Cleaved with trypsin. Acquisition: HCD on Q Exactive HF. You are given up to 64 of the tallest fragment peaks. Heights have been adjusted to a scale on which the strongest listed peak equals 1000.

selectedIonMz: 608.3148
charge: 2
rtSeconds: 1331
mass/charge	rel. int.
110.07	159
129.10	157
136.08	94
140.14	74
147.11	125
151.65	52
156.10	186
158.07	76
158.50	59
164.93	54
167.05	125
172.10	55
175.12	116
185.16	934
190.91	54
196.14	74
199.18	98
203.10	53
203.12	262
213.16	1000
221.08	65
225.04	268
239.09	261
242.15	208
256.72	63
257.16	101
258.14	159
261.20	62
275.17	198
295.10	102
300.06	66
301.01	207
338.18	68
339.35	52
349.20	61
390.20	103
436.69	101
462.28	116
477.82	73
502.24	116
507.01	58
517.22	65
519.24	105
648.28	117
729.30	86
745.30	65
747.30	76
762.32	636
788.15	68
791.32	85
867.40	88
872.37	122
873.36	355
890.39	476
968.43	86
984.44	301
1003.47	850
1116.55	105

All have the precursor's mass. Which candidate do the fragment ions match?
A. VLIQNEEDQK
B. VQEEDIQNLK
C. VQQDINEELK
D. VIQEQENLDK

Answer: A

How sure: almost certain
Matched peaks:
- y1-18, 129.10
- y1, 147.11
- a2, 185.16
- b2, 213.16
- internal IQ, 242.15
- y2-18, 257.16
- y2-17, 258.14
- y2, 275.17
- y3, 390.20
- y7-18^2+, 436.69
- y8^2+, 502.24
- y4, 519.24
- y5, 648.28
- y6-17, 745.30
- y6, 762.32
- y7-18, 872.37
- y7-17, 873.36
- y7, 890.39
- y8, 1003.47
- y9, 1116.55